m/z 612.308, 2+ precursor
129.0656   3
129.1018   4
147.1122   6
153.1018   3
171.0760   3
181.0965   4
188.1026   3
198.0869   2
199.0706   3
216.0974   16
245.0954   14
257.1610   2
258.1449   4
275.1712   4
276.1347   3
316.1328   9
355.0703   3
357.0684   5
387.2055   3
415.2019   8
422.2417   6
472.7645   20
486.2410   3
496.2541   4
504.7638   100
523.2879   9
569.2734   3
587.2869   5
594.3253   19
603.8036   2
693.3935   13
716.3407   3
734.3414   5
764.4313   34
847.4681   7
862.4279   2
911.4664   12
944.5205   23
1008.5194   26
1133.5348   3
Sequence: TNPM(+15.99)AVATFQK [99%]
Modified residues: oxidation on M4 | Theoretical neutral mass: 1222.6016 Da | Share of listed intensity explained: 89% | Backbone bonds with an ion: 9 of 10 | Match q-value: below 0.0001
Labelled peaks:
129.0656   3 n/a
129.1018   4 y1-H2O
147.1122   6 y1
153.1018   3 n/a
171.0760   3 n/a
181.0965   4 n/a
188.1026   3 a2
198.0869   2 b2-H2O
199.0706   3 b2-NH3
216.0974   16 b2
245.0954   14 int PM(+15.99)
257.1610   2 y2-H2O
258.1449   4 y2-NH3
275.1712   4 y2
276.1347   3 int FQ
316.1328   9 int PM(+15.99)A
355.0703   3 n/a
357.0684   5 n/a
387.2055   3 n/a
415.2019   8 int PM(+15.99)AV
422.2417   6 y3
472.7645   20 y9-CH4SO++
486.2410   3 int PM(+15.99)AVA
496.2541   4 y9-NH3++
504.7638   100 y9++
523.2879   9 y4
569.2734   3 n/a
587.2869   5 int PM(+15.99)AVAT
594.3253   19 y5
603.8036   2 n/a
693.3935   13 y6
716.3407   3 n/a
734.3414   5 n/a
764.4313   34 y7
847.4681   7 y8-CH4SO
862.4279   2 n/a
911.4664   12 y8
944.5205   23 y9-CH4SO
1008.5194   26 y9
1133.5348   3 n/a

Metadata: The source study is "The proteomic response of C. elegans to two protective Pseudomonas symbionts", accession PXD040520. Sample origin: Caenorhabditis elegans. Proteins were cut into peptides with trypsin. Fragmentation: HCD; instrument: Orbitrap Fusion Lumos.